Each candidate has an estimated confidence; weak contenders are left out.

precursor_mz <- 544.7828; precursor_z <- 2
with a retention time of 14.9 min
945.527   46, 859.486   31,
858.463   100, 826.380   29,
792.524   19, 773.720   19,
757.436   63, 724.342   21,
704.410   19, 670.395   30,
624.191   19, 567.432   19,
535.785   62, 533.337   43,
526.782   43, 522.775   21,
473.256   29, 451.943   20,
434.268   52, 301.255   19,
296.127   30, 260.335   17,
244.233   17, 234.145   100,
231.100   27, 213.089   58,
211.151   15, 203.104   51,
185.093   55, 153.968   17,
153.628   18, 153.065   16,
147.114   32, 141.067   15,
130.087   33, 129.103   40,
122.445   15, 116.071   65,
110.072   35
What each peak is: y1 +K = 147.114 | y2 +S = 234.145 | y4 +SI = 434.268 | y5 +V = 533.337 | y6 +H = 670.395 | y7 +S = 757.436 | y8 +T = 858.463 | y9++ +S = 473.256 | b2 +(+42.01)-TS = 231.100 | y1-H2O = 129.103 | y1-NH3 = 130.087 | b2-H2O = 213.089 | b7-H2O = 724.342 | a1 = 116.071 | a2 = 203.104 | prec-H2O++ = 535.785 | imm H = 110.072
Leading candidate: (+42.01)-TSTSHVSISK, 0.99
Mods: acetylation on the N-terminus | Order not shown by the fragments: S7-I8

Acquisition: Sampled organism(s): Homo sapiens. Digestion enzyme: trypsin. Fragmentation type: HCD.